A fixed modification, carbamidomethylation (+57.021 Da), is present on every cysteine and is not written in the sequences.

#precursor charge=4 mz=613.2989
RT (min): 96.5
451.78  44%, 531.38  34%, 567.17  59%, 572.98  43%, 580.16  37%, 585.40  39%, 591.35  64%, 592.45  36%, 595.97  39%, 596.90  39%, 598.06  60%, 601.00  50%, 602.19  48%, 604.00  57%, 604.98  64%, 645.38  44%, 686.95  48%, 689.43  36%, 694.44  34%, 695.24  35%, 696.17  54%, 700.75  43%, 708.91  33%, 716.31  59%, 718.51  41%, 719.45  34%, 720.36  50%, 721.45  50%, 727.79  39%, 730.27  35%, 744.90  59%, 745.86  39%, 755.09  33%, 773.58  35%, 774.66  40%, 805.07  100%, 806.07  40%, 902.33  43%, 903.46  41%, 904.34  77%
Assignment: EVQSEFIEVMNEIWANDQIR
ID confidence: good
Modifications: none; Backbone bonds with an ion: 9 of 19; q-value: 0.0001; Source protein: Trifunctional enzyme subunit alpha, mitochondrial (Hadha, Q8BMS1); Residues: 67-86
Ions assigned: [(531.38, "y4"), (596.90, "b10++"), (645.38, "y5"), (695.24, "y11++"), (716.31, "y6"), (718.51, "b12++"), (720.36, "b6"), (744.90, "y12++"), (902.33, "y7")]

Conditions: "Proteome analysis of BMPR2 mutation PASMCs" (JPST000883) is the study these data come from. Origin (species): Mus musculus. Experimental condition: material: pulmonary artery smooth muscle cells; treatment: hypoxia. The digestion used trypsin. Spectrometer: Orbitrap Fusion ETD. The fragment scans are low resolution (about ±0.5 m/z).